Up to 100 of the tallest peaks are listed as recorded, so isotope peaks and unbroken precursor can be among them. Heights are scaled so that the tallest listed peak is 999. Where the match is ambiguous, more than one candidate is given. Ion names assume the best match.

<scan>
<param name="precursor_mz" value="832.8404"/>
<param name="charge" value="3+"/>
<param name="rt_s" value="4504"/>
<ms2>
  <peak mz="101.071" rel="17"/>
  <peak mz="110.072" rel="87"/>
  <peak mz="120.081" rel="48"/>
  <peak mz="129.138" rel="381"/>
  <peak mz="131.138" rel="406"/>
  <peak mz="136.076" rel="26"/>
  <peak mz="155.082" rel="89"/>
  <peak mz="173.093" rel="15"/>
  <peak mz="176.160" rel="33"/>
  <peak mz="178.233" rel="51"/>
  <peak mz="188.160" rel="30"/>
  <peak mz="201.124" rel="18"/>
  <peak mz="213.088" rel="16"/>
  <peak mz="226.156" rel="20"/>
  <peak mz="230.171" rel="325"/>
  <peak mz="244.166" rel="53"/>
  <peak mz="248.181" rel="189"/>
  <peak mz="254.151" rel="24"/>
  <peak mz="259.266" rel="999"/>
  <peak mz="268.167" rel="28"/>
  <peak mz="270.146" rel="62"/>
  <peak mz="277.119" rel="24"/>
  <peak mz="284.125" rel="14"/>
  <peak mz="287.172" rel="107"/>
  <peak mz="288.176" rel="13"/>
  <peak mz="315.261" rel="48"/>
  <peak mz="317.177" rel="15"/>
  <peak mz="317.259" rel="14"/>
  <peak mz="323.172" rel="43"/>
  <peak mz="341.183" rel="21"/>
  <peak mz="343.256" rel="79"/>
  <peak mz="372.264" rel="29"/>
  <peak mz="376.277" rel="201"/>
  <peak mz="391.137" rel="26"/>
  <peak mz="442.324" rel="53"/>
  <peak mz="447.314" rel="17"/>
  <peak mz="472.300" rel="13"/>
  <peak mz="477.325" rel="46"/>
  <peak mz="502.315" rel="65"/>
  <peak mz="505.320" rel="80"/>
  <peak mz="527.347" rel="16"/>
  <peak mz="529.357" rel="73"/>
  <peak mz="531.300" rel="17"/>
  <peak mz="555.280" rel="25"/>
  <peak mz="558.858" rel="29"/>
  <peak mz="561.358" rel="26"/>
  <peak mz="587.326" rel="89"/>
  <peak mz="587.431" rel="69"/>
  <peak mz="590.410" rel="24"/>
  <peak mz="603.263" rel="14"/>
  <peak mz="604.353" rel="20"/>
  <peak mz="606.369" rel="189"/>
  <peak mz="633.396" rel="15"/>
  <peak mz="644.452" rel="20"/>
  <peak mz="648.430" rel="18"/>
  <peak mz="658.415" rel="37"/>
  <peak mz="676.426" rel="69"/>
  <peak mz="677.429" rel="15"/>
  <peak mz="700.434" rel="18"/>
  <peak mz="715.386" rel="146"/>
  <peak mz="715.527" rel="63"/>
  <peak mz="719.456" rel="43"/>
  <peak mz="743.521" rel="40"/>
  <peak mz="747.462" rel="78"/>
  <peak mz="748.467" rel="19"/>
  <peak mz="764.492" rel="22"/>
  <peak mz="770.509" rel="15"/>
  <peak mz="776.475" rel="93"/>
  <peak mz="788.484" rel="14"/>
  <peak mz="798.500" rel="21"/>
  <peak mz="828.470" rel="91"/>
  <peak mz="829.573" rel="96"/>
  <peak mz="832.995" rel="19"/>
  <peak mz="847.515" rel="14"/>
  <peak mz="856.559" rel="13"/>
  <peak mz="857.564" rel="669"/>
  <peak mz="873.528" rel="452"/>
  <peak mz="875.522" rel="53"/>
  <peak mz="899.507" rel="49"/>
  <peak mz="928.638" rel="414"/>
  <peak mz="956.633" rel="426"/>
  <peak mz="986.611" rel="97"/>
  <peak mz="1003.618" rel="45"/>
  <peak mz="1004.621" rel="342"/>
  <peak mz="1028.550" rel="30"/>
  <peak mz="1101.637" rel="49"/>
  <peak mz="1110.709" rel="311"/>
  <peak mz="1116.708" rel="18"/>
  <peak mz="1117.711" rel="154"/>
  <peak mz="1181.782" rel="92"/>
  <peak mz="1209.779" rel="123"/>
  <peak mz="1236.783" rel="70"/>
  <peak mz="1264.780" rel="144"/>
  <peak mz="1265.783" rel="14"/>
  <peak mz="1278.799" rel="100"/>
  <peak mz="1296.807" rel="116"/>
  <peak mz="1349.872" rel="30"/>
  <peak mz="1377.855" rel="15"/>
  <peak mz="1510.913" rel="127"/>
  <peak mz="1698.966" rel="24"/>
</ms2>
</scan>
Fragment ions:
  376.277 y1 +K(+229.16)
  505.320 y2 +E
  606.369 y3 +T
  719.456 y4 +I
  776.475 y5 +G
  873.528 y6 +P
  986.611 y7 +L
  1101.637 y8 +N(+0.98)
  587.431 b1 +(+229.16)-K(+229.16)
  644.452 b2 +G
  743.521 b3 +V
  372.264 b3++
  857.564 b4 +N
  956.633 b5 +V
  527.347 b6++ +P
  1110.709 b7 +G
  1209.779 b8 +V
  1296.807 b9 +S
  1510.913 b11 +VN(+0.98)
  1278.799 b9-H2O
  1377.855 b10-H2O
  715.527 a3
  829.573 a4
  928.638 a5
  1181.782 a8
  254.151 VPG internal
  268.167 LPG internal
  341.183 PGVS internal
  555.280 PGVSVN(+0.98) internal
  230.171 cleaved tag
  129.138 tag reporter
  131.138 tag reporter
Putative peptide: (+229.16)-K(+229.16)GVNVPGVSVN(+0.98)LPGITEK(+229.16)
Match probability: 99%
Modifications: a TMT 6/10/11-plex tag on the N-terminus, a TMT 6/10/11-plex tag on K1, deamidation on N11 and a TMT 6/10/11-plex tag on K18 | Error: +2.5 ppm | Explained intensity: 55% | From protein: Pyruvate kinase (pyk, P80885) | Measured neutral mass: 2495.499 Da | Order taken from the database: none

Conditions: Species of origin: Bacillus subtilis PY79. Enzyme used for proteolysis: trypsin. The mass spectrometer was Orbitrap Fusion.